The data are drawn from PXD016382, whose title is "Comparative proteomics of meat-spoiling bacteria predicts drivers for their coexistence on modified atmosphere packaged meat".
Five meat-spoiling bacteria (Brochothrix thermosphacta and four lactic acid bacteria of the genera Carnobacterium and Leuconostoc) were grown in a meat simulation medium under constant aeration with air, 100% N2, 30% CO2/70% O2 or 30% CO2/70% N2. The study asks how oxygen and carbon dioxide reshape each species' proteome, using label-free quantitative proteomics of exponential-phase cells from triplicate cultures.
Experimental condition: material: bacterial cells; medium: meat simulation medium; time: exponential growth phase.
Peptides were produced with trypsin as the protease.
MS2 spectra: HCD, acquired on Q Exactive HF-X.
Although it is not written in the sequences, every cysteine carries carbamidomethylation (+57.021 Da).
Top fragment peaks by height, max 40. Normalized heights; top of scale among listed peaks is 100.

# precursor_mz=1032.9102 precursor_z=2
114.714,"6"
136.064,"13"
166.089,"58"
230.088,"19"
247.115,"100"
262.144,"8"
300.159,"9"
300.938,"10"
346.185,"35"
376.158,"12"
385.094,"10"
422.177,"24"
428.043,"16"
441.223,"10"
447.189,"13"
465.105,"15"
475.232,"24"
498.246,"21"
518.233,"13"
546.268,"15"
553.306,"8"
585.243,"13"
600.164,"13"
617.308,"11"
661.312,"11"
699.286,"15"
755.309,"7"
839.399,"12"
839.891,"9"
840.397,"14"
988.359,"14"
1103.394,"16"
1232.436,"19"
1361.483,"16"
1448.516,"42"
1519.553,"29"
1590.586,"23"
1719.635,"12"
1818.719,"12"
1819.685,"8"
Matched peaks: 262.144 = y2 +DK, 422.177 = y3 +C, 585.243 = y4 +Y, 699.286 = y5 +N, 988.359 = y7 +CE, 1103.394 = y8 +D, 1232.436 = y9 +E, 1361.483 = y10 +E, 1448.516 = y11 +S, 1519.553 = y12 +A, 1590.586 = y13 +A, 1719.635 = y14 +E, 1818.719 = y15 +V, 247.115 = b2 +VM[+15.9949], 346.185 = b3 +V, 475.232 = b4 +E, 546.268 = b5 +A, 617.308 = b6 +A, 553.306 = b6-CH4SO, 300.159 = VEA internal, 376.158 = M[+15.9949]VE internal
Best match: VM[+15.9949]VEAASEEDCENYCDK - very strong
Chemical formula: C81H125N21O36S3
Precursor error: +14.5 ppm
Bonds covered: 13 of 16
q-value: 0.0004
Species: Brochothrix thermosphacta
Neutral mass: 2063.806 Da
Order not fixed by the main ion series: V1-M2, C11-E12, D16-K17